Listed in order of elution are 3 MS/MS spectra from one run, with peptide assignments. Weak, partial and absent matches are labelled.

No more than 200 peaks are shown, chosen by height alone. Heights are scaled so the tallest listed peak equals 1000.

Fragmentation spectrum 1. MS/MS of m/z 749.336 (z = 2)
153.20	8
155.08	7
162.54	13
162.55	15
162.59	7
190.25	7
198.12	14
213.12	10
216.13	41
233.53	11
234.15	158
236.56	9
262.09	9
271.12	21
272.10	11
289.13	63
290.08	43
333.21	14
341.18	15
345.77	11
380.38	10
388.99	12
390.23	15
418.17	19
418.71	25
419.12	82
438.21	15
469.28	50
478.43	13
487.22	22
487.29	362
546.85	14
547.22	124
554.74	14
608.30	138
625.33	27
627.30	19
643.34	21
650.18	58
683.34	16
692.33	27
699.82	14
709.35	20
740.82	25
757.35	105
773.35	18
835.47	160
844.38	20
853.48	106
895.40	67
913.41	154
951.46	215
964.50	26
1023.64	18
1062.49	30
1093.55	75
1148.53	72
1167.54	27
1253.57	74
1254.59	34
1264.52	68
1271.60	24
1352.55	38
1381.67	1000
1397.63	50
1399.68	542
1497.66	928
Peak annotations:
234.15: y2+ +SK
333.21: y3+ +V
390.23: y4+ +G
487.29: y5+ +P
951.46: y9+
289.13: b2+ +KC[Carbamidomethyl]
418.17: b3+ +E
547.22: b4+ +E
757.35: b6+ +PL
844.38: b7+ +S
1264.52: b11+
216.13: y2-H2O+
469.28: y5-H2O+
643.34: y7-H3PO4+
418.71: y8-H2O++
853.48: y9-H3PO4+
1062.49: y10-H2O+
1271.60: y12-H3PO4+
1352.55: y12-NH3+
271.12: b2-H2O+
272.10: b2-NH3+
913.41: b8-H3PO4+
1253.57: b12-H3PO4+
627.30: b12-H3PO4++
740.82: precursor-NH3++
1497.66: precursor+
341.18: internal-PGVS
419.12: internal-C[Carbamidomethyl]EE
Best candidate: KC[Carbamidomethyl]EEPLSS[Phospho]PGVSK, 0.98
Formula: C59H101N16O25PS
Share of listed intensity explained: 52%
Bonds covered: 9 of 12
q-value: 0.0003
Order not shown by the fragments: K1-C2, P5-L6, S12-K13

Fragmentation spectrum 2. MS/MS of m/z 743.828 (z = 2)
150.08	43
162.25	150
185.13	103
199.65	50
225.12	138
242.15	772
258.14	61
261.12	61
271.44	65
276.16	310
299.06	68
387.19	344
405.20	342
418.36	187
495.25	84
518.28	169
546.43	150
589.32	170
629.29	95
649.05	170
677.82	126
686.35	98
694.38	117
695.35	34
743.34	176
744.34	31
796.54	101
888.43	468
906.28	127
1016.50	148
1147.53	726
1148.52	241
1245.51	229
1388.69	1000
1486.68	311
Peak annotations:
276.16: y2+ +EK
405.20: y3+ +E
518.28: y4+ +I
589.32: y5+ +A
1245.51: y10+
242.15: b2+ +LQ
258.14: y2-H2O+
387.19: y3-H2O+
888.43: y8-H3PO4+
1016.50: y9-H3PO4+
1147.53: y10-H3PO4+
225.12: b2-NH3+
185.13: internal-AI
Best candidate: LQMQS[Phospho]TEAIEEK, 0.65; alternatively LQMQST[Phospho]EAIEEK, 0.35
Same sequence; the site is what is uncertain.

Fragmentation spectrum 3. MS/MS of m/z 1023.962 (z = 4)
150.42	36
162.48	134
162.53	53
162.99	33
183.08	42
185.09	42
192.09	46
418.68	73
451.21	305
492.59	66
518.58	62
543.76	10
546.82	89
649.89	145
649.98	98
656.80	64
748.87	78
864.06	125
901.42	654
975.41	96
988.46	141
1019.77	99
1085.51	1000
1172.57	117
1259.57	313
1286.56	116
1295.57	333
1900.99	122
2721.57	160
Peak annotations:
901.42: y8+
451.21: y8++
988.46: y9+ +S
1085.51: y10+ +P
1259.57: y12+ +SS
1295.57: b23++
864.06: b23+++
1286.56: b23-H2O++
185.09: internal-SP
Best candidate: LGPLYS[Phospho]SFQEGTDVYHHHAGVVDPFSSPSPDC[Carbamidomethyl]SPGLR, 0.20; alternatively LGPLYSS[Phospho]FQEGTDVYHHHAGVVDPFSSPSPDC[Carbamidomethyl]SPGLR, 0.20; alternatively LGPLYSSFQEGT[Phospho]DVYHHHAGVVDPFSSPSPDC[Carbamidomethyl]SPGLR, 0.10; alternatively LGPLY[Phospho]SSFQEGTDVYHHHAGVVDPFSSPSPDC[Carbamidomethyl]SPGLR, 0.05
Same sequence; the site is what is uncertain.

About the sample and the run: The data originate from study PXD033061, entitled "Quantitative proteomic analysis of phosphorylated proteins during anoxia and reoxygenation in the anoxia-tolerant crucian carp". In terms of species, the sample is from Carassius carassius. Experimental condition: material: brain; extract: phosphopeptides (TiO2 enrichment). Proteins were proteolysed with trypsin. Instrument = Q Exactive.